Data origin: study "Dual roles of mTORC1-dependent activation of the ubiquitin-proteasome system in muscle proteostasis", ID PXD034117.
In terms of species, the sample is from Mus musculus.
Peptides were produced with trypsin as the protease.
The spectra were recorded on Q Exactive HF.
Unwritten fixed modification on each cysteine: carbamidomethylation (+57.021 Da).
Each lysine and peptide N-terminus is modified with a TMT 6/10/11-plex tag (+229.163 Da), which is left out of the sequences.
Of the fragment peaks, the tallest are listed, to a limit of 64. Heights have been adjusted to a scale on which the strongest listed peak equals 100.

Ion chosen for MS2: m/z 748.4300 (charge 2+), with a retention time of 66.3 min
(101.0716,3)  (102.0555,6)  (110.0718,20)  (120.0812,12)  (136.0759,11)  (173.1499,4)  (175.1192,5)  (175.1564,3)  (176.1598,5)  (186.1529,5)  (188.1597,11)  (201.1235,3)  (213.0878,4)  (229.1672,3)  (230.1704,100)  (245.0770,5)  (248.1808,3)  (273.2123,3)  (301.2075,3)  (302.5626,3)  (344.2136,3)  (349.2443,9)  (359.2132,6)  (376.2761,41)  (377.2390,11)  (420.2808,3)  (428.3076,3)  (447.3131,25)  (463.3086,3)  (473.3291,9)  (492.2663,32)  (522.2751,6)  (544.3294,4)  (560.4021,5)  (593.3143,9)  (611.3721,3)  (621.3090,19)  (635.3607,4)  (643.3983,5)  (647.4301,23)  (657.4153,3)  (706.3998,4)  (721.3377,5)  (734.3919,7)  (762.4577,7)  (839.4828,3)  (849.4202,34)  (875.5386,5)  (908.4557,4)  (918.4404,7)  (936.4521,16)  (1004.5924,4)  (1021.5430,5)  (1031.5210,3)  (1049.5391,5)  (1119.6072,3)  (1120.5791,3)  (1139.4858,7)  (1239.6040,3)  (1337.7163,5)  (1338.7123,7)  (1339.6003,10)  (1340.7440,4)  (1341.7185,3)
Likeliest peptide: FDELDSIAK (very high, 99%)
Mass error: +7.9 ppm; Bond coverage: 8 of 8; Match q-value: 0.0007; Protein: Transitional endoplasmic reticulum ATPase (Vcp, Q01853); Residues: 576-584; Order not shown by the fragments: none
Explained peaks: {"376.28": "y1", "447.31": "y2", "560.40": "y3", "647.43": "y4", "762.46": "y5", "875.54": "y6", "1004.59": "y7", "1119.61": "y8", "377.24": "b1", "492.27": "b2", "621.31": "b3", "734.39": "b4", "849.42": "b5", "936.45": "b6", "1049.54": "b7", "1120.58": "b8", "918.44": "b6-H2O", "1031.52": "b7-H2O", "349.24": "a1", "593.31": "a3", "706.40": "a4", "908.46": "a6", "1021.54": "a7", "201.12": "SI internal", "245.08": "DE internal", "102.06": "imm. E", "120.08": "imm. F", "230.17": "cleaved tag"}